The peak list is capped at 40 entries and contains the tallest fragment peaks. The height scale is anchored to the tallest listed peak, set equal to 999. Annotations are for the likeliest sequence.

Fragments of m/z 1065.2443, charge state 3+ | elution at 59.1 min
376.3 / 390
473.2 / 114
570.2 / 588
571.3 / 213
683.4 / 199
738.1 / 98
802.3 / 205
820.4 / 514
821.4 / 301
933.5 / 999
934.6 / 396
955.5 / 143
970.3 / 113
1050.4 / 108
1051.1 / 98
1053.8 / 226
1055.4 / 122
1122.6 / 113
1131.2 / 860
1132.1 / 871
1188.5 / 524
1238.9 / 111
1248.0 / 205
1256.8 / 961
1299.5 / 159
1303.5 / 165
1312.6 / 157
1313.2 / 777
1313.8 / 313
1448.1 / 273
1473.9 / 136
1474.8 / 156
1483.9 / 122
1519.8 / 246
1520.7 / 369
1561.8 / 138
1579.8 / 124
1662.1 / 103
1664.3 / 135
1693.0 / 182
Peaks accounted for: none made
Call: unidentified
Neutral mass: 3192.711 Da

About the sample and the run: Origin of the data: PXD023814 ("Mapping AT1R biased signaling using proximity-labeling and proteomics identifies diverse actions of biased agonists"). Sample: Homo sapiens. Recorded for this sample: material: cells (streptavidin-enriched proximity-labeled proteins); genotype: doxycycline-inducible AT1R-APEX overexpression; extract: biotin-streptavidin enrichment; method: TMT multiplexed labeling, Orbitrap. Peptides were produced with trypsin as the protease. For these spectra the fragmentation method was CID. Low-resolution MS/MS; allow 0.5 m/z on fragment masses.